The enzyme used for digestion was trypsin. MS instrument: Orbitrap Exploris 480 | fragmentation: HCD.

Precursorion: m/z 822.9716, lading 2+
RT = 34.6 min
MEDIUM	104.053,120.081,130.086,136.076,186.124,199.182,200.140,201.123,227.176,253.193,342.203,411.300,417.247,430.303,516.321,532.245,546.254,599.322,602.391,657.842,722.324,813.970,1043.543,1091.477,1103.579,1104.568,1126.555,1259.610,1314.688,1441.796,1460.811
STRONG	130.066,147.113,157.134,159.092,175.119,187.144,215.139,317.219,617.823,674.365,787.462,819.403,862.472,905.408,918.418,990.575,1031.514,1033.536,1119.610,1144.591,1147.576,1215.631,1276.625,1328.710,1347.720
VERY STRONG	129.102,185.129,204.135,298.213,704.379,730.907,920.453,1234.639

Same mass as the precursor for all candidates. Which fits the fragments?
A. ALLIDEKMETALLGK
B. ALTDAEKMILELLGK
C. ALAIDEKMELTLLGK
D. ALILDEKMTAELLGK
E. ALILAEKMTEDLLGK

Option A. Matched b and y ions: 22 for A, 11 for B, 11 for C, 20 for D and 17 for E.

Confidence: 0.99
Labelled peaks: imm. M (104.053), y1-H2O (129.102), y1-NH3 (130.086), y1 (147.113), a2 (157.134), b2 (185.129), y2-H2O (186.124), int(LL-CO) (199.182), y2 (204.135), int(LL) (227.176), b3 (298.213), y3 (317.219), int(LID) (342.203), b4 (411.300), y4 (430.303), y6 (602.391), y11++ (617.823), y12++ (674.365), y13++ (730.907), prec-H2O++ (813.970), y8 (862.472), y9 (990.575), b9 (1043.543), y10 (1119.610), b10 (1144.591), b11 (1215.631), y11 (1234.639), b12 (1328.710), y12 (1347.720), b13 (1441.796), y13 (1460.811)
Likely co-fragmented peptide: ITDANKDM(+15.99)WVENITDGMVIER [z=3] - y1 (175.119), b2 (215.139), y3 (417.247), y6 (704.379), y7 (819.403), b8 (905.408), y8 (920.453), y9 (1033.536), y10 (1147.576), y11 (1276.625)